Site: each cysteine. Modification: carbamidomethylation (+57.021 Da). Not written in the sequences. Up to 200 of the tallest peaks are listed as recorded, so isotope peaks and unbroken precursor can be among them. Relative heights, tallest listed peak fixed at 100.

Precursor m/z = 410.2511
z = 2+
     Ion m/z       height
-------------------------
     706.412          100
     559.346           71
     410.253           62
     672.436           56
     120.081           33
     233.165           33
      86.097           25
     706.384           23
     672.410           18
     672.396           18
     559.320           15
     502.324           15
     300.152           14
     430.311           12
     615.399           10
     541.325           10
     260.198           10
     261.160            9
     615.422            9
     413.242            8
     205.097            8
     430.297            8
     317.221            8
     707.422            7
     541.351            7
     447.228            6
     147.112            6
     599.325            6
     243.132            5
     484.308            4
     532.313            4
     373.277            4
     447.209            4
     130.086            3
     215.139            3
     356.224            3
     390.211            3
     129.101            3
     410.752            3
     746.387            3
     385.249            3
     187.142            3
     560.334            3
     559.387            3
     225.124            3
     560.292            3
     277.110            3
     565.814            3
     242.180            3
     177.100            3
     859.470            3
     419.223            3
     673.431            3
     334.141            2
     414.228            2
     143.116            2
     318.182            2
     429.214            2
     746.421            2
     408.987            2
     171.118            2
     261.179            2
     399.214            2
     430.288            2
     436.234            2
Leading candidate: FGIEIIK
Certainty: high, 85%
Other contenders: other [very low, 15%]
Modifications: none | Elemental formula: C40H66N8O10 | Theoretical neutral mass: 818.4902 Da | Explained intensity: 37% | Bond coverage: 6 of 6 | Source protein: SURP and G-patch domain-containing protein 2 (SUGP2, Q8IX01) | Residues the ladder does not order: none
Peaks accounted for: 86.097 is L/I immonium, 120.081 is F immonium, 129.101 is y1-H2O, 130.086 is y1-NH3, 147.112 is y1, 177.100 is a2, 205.097 is b2, 260.198 is y2, 318.182 is b3, 373.277 is y3, 410.253 is p++, 410.752 is p++ 13C, 413.242 is internal GIEI, 429.214 is b4-H2O, 447.228 is b4, 484.308 is y4-H2O, 502.324 is y4, 615.399 is y5, 672.436 is y6

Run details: The biological material was derived from Homo sapiens. Sample conditions: material: induced pluripotent stem cells; strain: 32R1-P32. Protease: trypsin. Instrument of acquisition: TripleTOF 5600.